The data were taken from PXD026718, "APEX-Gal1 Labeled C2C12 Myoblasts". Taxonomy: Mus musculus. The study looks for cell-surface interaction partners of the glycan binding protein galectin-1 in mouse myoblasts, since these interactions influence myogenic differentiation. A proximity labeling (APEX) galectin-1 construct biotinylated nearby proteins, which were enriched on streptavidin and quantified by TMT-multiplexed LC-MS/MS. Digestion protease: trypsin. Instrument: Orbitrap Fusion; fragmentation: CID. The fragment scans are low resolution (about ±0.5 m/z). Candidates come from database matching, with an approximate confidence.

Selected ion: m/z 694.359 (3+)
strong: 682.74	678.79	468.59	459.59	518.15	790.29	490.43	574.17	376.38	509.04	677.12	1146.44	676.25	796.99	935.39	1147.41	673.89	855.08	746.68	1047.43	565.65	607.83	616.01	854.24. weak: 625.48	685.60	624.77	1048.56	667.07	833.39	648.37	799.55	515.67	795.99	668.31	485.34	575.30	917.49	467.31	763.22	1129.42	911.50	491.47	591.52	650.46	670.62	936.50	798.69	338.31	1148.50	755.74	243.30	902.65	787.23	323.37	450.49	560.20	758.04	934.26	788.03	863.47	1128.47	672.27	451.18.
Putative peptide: ELLESNFTLVGDDGTNK[TMT6plex]
Match confidence: 99%
Modifications: a TMT 6/10/11-plex tag on K17
Formula: C87[13C]4H146N21[15N]O33
Explained intensity: 37%
Organism: Mus musculus
Observed mass: 2080.055 Da
Residues whose order the peaks leave open: E1-L3, S5-F7, G11-D12, G14-T15
Fragment matches: 376.38 -> y1+ | 490.43 -> y2+ | 648.37 -> y4+ | 763.22 -> y5+ | 935.39 -> y7+ | 468.59 -> y7++ | 518.15 -> y8++ | 624.77 -> y10++ | 863.47 -> y14++ | 485.34 -> b4+ | 833.39 -> b7+ | 934.26 -> b8+ | 1047.43 -> b9+ | 1146.44 -> b10+ | 616.01 -> y10-H2O++ | 1128.47 -> b10-H2O+ | 509.04 -> y8-H2O++ or y8-NH3++ | 574.17 -> y9++ or b10++ | 491.47 -> y2+ isotope | 936.50 -> y7+ isotope | 1048.56 -> b9+ isotope